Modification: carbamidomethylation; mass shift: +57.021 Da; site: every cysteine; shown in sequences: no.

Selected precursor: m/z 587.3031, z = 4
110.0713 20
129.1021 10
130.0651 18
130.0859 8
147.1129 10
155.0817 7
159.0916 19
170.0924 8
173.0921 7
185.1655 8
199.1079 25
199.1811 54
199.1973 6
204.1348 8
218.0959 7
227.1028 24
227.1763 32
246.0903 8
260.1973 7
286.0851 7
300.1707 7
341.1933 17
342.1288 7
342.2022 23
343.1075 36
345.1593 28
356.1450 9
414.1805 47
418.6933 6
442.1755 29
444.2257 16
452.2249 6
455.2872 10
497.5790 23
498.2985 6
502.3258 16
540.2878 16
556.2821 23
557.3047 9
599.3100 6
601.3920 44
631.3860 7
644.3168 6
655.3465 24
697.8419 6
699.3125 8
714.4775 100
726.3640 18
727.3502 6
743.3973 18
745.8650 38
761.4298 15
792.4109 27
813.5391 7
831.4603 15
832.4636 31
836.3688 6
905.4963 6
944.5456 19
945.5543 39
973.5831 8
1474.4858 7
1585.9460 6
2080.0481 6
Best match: NMVVLWIPEETEIHVSQHGK (0.99)
Mods: none
Chemical formula: C105H164N28O31S
Calculated monoisotopic mass: 2345.1838 Da
Mass error: -0.2 ppm
Share of listed intensity explained: 33%
Bond coverage: 12 of 19
Organism: Homo sapiens
Residues the ladder does not order: N1-M2, L5-W6, P8-E12, S16-Q17
Peaks accounted for: 110.07 imm H, 129.10 y1-H2O+, 130.09 y1-NH3+, 147.11 y1+, 159.09 imm W, 204.13 y2+, 218.10 a2+, 246.09 b2+, 341.19 y3+, 345.16 b3+, 356.15 PEE internal, 444.23 b4+, 452.22 y4-NH3+, 497.58 y13+++, 540.29 b5-NH3+, 556.28 y5+, 655.35 y6+, 726.36 b6-NH3+, 743.40 b6+, 745.87 y13++, 792.41 y7+, 905.50 y8+

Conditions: The sample was obtained from Homo sapiens. Digestion: trypsin. Peptide fragmentation: HCD.